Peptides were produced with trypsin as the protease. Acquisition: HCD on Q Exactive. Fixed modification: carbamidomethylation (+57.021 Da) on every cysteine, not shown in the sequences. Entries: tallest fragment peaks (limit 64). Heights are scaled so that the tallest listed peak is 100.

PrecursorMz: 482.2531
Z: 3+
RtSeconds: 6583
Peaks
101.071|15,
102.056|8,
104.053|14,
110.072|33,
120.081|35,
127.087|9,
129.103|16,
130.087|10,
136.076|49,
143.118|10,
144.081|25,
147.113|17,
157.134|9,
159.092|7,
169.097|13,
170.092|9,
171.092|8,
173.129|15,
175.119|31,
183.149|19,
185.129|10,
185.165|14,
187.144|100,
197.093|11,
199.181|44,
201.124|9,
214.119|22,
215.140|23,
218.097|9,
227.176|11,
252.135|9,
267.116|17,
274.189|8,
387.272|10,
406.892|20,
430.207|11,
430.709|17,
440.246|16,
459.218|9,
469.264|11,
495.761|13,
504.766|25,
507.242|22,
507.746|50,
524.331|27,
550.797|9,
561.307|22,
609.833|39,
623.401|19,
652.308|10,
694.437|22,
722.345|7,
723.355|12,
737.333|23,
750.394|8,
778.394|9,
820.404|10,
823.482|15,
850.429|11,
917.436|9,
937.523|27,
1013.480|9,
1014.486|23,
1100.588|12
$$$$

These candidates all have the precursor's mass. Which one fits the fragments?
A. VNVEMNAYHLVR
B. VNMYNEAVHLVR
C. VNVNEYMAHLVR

B, sequence VNMYNEAVHLVR. Matched b and y ions by option: 5 for A, 12 for B and 5 for C.

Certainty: 90%
Peak identities: 102.06 -> immonium E | 104.05 -> immonium M | 110.07 -> immonium H | 136.08 -> immonium Y | 175.12 -> y1 | 197.09 -> b2-NH3 | 214.12 -> b2 | 274.19 -> y2 | 387.27 -> y3 | 469.26 -> y8^2+ | 524.33 -> y4 | 550.80 -> y9^2+ | 623.40 -> y5 | 694.44 -> y6 | 823.48 -> y7 | 937.52 -> y8 | 1100.59 -> y9